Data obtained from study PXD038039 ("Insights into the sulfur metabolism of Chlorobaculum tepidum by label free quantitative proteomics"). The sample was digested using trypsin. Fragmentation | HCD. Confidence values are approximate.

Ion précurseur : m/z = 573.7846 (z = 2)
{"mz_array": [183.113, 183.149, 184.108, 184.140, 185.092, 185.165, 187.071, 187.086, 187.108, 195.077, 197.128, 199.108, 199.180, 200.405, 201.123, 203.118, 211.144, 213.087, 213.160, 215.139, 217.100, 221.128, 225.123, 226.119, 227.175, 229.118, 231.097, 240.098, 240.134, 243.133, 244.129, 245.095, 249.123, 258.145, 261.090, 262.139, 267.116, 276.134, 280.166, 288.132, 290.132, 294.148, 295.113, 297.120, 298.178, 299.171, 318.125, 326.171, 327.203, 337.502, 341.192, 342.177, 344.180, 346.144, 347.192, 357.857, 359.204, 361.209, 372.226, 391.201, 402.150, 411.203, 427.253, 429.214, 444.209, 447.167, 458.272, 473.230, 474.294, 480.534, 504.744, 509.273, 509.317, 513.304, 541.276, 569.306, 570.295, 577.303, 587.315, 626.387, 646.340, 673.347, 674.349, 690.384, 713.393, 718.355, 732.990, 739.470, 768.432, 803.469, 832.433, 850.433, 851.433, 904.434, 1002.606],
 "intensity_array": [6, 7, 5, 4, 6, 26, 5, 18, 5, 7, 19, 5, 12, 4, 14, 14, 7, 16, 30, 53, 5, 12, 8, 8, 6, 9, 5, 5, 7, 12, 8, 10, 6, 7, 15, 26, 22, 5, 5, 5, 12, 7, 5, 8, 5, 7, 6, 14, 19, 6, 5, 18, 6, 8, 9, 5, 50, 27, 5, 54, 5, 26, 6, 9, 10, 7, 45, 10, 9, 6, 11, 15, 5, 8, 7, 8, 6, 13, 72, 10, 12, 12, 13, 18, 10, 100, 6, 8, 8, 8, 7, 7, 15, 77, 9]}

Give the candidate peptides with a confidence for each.
ELWMEVPSR
Probability correct: 99%

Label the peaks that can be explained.
ion	m/z
a2+	215.139
y4-NH3++	221.128
b2-H2O+	225.123
b2+	243.133
internal EVP	326.171
y3-H2O+	341.192
y3-NH3+	342.177
y3+	359.204
b3-H2O+	411.203
b3+	429.214
y7-NH3++	444.209
internal WME	447.167
y4+	458.272
y5-H2O+	569.306
y5+	587.315
y6+	718.355
y7+	904.434

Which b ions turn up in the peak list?
b2 and b3.

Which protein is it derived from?
Uncharacterized protein (CT1410, Q8KCK5), residues 7 to 15.

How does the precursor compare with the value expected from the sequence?
The computed m/z is 573.7842; the error is therefore +0.6 ppm.

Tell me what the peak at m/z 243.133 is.
m/z 243.133 is identified as b2+, representing the first 2 residues (EL), charge 1+.